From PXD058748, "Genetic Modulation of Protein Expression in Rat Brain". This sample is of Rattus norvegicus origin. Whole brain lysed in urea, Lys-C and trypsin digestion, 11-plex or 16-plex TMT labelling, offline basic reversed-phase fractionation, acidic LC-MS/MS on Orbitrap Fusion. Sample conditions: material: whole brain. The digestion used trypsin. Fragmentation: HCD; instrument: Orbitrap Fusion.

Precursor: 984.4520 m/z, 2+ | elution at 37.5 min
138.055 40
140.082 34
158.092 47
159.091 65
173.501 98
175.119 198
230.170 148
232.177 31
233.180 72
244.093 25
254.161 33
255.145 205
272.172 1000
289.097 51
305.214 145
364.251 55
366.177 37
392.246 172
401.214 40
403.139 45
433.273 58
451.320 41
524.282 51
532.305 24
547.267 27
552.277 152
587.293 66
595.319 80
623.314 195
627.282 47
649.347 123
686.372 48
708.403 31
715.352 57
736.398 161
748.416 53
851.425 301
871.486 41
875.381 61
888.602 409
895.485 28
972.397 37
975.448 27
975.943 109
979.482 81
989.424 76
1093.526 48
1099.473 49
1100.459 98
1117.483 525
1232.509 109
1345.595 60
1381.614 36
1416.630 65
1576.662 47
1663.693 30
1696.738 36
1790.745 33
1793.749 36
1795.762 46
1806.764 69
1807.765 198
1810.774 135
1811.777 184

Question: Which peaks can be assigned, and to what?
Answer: y2 = 272.172, y8 = 1117.483, b5 = 851.425, y2-NH3 = 255.145, y1 = 175.119, b3 = 623.314, b1 = 392.246, b4 = 736.398, b2 = 552.277, cleaved tag = 305.214, precursor-NH3++ = 975.943, y9 = 1232.509, y8-NH3 = 1100.459, b6 = 979.482, a3 = 595.319, y7 = 989.424, y4 = 587.293, y11 = 1416.630, imm W = 159.091, y6 = 875.381, y10 = 1345.595, y5 = 715.352, a1 = 364.251, C(+57.02)Q internal = 289.097, a2 = 524.282, y8-H2O = 1099.473, b7 = 1093.526, y12 = 1576.662, y1-NH3 = 158.092, QNC(+57.02) internal = 403.139, y3 = 401.214, y7-NH3 = 972.397, b9 = 1381.614, b11 = 1696.738, y2-H2O = 254.161, a4 = 708.403, precursor-H2O++ = 975.448, DQ internal = 244.093

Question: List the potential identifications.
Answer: (+304.21)-SC(+57.02)ALDQNC(+57.02)QWEPR
Posterior probability: 0.99